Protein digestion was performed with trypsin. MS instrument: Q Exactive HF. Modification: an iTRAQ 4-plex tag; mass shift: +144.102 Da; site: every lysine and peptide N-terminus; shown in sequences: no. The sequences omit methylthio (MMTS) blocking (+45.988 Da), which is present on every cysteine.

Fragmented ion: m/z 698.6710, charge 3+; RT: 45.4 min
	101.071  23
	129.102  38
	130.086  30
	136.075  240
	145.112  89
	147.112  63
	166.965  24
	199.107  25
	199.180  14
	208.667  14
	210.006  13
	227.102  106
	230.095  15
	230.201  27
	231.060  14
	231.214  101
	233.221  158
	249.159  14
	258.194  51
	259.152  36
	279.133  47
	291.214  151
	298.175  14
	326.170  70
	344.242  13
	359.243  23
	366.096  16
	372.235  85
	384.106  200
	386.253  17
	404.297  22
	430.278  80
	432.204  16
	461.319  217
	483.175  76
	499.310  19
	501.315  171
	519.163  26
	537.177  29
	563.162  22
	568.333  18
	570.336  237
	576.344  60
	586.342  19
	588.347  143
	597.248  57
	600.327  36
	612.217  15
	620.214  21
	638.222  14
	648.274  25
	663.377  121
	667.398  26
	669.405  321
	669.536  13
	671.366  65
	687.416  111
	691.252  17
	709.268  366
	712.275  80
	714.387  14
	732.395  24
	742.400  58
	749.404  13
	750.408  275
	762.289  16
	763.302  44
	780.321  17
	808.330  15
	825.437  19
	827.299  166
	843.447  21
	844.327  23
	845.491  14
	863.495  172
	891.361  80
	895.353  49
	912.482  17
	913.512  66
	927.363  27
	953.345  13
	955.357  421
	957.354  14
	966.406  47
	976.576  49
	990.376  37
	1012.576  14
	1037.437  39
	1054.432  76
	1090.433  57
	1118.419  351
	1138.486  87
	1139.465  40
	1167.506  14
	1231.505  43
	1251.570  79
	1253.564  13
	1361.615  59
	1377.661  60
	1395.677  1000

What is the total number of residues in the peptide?
The peptide is 16 residues long.

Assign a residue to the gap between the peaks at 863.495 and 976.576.
Gap of 113.081 observed, consistent with residue mass 113.084 for leucine or isoleucine (L/I).

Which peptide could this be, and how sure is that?
#1 MSSM(ox)DDQYLLSSDGLK 0.85
#2 M(ox)SSMDDQYLLSSDGLK 0.15
The site of the modification is ambiguous.

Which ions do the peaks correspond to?
291.214 (y(1)), 404.297 (y(2)), 461.319 (y(3)), 576.344 (y(4)), 663.377 (y(5)), 750.408 (y(6)), 863.495 (y(7)), 976.576 (y(8)), 597.248 (b(4)), 712.275 (b(5)), 827.299 (b(6)), 955.357 (b(7)), 1118.419 (b(8)), 1231.505 (b(9)), 732.395 (y(6)-H2O), 432.204 (b(3)-H2O), 648.274 (b(5)-CH4SO), 763.302 (b(6)-CH4SO), 891.361 (b(7)-CH4SO), 1167.506 (b(9)-CH4SO), 927.363 (a(7)), 1090.433 (a(8)), 101.071 (immonium Q), 136.075 (immonium Y)

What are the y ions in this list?
y1, y2, y3, y4, y5, y6, y7 and y8.